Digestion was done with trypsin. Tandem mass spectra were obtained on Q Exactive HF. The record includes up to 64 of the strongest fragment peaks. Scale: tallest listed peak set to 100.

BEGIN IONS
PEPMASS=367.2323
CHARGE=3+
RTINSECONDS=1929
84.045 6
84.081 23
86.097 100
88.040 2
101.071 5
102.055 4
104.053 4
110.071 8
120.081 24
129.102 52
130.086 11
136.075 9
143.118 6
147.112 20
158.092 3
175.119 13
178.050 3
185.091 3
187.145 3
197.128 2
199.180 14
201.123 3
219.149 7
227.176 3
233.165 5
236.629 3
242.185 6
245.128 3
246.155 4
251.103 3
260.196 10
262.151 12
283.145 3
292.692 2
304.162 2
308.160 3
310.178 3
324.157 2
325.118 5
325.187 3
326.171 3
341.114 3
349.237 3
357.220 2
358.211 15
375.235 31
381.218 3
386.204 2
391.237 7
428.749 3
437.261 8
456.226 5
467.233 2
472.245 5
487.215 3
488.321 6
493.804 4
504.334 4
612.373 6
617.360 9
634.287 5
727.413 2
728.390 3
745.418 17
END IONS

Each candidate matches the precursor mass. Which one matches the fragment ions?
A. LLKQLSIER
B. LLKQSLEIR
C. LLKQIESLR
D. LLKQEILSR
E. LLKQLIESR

D: LLKQEILSR.

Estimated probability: 99%
Matched peaks:
* 175.119 = y1
* 262.151 = y2
* 375.235 = y3
* 488.321 = y4
* 617.360 = y5
* 745.418 = y6
* 437.261 = y7(2+)
* 493.804 = y8(2+)
* 227.176 = b2
* 612.373 = b5
* 158.092 = y1-NH3
* 357.220 = y3-H2O
* 358.211 = y3-NH3
* 727.413 = y6-H2O
* 728.390 = y6-NH3
* 428.749 = y7-NH3(2+)
* 233.165 = b4-H2O(2+)
* 199.180 = a2
* 201.123 = int. LS
* 242.185 = int. LK
* 386.204 = int. KQE
* 84.045 = immonium E-H2O
* 84.081 = immonium K-NH3
* 86.097 = immonium L/I
* 101.071 = immonium Q
* 102.055 = immonium E